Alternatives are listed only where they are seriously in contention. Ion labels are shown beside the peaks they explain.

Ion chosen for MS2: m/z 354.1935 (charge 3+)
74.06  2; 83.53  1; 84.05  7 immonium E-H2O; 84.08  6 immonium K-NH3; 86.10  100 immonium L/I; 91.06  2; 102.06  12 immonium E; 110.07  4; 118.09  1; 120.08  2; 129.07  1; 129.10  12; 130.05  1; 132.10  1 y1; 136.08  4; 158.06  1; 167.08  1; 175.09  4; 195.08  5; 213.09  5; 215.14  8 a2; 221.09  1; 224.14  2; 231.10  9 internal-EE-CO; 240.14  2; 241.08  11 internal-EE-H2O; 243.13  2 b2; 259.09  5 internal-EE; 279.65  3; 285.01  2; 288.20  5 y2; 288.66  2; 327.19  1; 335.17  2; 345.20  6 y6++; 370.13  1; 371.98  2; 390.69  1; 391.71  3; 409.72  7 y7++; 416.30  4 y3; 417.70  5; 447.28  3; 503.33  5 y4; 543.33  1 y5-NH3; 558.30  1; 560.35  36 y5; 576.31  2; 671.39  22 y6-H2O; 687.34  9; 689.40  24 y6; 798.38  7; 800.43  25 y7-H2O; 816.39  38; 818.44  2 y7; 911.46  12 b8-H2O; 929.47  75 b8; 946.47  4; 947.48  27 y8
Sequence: IEEEGSKRI 99%
PTMs: none
Neutral mass: 1059.559 Da

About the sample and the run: Species of origin: Homo sapiens. Experimental condition: extract: MHC class I immunoprecipitated peptides. No protease digestion was performed before the peptides were measured. Mass spectrometer: orbitrap.